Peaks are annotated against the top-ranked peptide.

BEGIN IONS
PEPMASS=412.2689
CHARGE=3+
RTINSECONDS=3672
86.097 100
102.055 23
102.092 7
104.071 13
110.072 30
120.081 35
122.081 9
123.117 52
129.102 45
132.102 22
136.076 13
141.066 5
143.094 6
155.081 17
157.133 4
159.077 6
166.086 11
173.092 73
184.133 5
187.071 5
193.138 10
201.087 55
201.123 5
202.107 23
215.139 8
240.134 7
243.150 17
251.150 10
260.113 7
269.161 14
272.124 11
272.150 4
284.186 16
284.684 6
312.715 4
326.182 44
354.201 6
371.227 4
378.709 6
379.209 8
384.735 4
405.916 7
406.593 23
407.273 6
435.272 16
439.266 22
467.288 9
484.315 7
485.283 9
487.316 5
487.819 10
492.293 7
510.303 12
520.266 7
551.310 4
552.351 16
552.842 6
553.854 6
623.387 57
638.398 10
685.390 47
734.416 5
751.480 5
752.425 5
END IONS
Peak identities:
y1 +L	132.10
y2 +H	269.16
y4 +IQ	510.30
y5 +K	638.40
y6 +I	751.48
y9^2 +ELL	553.85
b3 +KEL	371.23
b4 +L	484.32
b9^2	552.35
y2-H2O	251.15
y3-H2O	379.21
y4-H2O	492.29
b2-H2O	240.13
b3-NH3	354.20
b4-NH3	467.29
prec-NH3^3	406.59
imm L/I	86.10
imm E	102.06
imm H	110.07
Peptide call: KELLIKIQHL
Posterior probability: 99%
Alternatives: none in contention
Modifications: none
Formula: C58H103N15O14
Mass error: +3.2 ppm
Cleavages seen: 7 of 9
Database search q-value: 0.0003
Protein's organism: Homo sapiens
Measured neutral mass: 1233.785 Da
Probably co-isolated: AEAIIHGL (2+, m/z 412.24): b2 201.09, b3 272.12, y3 326.18, y4 439.27, y6 623.39, y7 752.43

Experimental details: Source organism: Homo sapiens. Experimental condition: strain: HMy2.C1R transfected with HLA-B*40:02; material: B lymphoblastoid cells; extract: HLA class I-bound peptides (W6/32 immunoaffinity, acid elution). The peptides went into the measurement without being digested by a protease. Instrument: Q Exactive; fragmentation: HCD.